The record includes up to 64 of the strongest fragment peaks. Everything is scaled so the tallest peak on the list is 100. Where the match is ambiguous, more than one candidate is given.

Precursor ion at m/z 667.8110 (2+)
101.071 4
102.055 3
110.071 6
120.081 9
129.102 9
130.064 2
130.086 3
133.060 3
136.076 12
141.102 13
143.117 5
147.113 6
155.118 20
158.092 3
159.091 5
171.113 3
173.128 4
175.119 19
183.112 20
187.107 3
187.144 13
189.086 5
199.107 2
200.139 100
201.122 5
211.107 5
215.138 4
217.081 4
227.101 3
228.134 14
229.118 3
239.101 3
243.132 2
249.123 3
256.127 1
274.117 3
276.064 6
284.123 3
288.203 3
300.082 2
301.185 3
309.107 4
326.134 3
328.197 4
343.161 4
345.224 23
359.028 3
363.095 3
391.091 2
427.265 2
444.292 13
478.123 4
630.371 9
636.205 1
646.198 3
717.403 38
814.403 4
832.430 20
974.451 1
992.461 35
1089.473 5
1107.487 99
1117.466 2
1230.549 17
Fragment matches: 175.12 = y1, 288.20 = y2, 345.22 = y3, 444.29 = y4, 630.37 = y5, 717.40 = y6, 832.43 = y7, 992.46 = y8, 1107.49 = y9, 228.13 = b2, 343.16 = b3, 158.09 = y1-NH3, 328.20 = y3-NH3, 427.27 = y4-NH3, 974.45 = y8-H2O, 1089.47 = y9-H2O, 211.11 = b2-NH3, 326.13 = b3-NH3, 200.14 = a2, 143.12 = GI-CO internal, 171.11 = GI internal, 201.12 = ID-CO internal, 229.12 = ID internal, 274.12 = SW internal, 276.06 = DC[Carbamidomethyl] internal, 363.10 = C[Carbamidomethyl]DS internal, 391.09 = DC[Carbamidomethyl]D internal, 478.12 = DC[Carbamidomethyl]DS internal, 159.09 = Imm-W
Candidate sequences:
1. NIDC[Carbamidomethyl]DSWVGIR (prob. 0.99)
Modified residues: carbamidomethylation on C4
Molecular formula: C56H87N17O19S
Precursor error: -0.8 ppm
Share of listed intensity explained: 69%
Bonds covered: 9 of 10
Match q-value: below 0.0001

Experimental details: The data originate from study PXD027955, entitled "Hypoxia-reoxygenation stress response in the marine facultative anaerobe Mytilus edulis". The specimen is from Mytilus edulis. The sample: material: digestive gland mitochondria; extract: phosphoprotein enrichment; treatment: normoxic control. enzyme=trypsin. The spectra were recorded on Q Exactive.